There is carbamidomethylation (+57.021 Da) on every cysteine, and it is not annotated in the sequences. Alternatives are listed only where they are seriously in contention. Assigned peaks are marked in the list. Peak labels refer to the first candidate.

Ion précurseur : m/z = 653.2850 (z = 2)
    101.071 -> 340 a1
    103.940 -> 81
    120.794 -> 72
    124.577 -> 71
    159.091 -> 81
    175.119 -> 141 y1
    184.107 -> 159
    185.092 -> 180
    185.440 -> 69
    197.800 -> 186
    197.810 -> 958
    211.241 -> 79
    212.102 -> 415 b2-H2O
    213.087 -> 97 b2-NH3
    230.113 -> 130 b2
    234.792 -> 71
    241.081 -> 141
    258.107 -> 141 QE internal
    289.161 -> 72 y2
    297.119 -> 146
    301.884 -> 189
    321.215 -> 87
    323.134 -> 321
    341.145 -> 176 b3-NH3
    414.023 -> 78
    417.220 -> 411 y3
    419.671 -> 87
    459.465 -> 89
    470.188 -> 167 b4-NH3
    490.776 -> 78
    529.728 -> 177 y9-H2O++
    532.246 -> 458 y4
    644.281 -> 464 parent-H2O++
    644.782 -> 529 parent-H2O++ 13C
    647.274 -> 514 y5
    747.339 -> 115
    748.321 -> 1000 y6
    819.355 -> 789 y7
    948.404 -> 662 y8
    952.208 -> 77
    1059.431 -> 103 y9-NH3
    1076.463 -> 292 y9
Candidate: QTQEATN[Deamidated]DQNR [almost certain, 99%]
PTMs: deamidation on N7 | Calculated monoisotopic mass: 1304.5593 Da | Error: -2.9 ppm | Share of listed intensity explained: 67% | Bonds covered: 9 of 10 | Taxon: Homo sapiens | Precursor neutral mass: 1304.555 Da | Order not shown by the fragments: Q1-T2

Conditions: Sample from Homo sapiens. Sample conditions: material: saliva; clinical group: healthy; fraction: 8. Proteolysis: trypsin. Frag. method: HCD.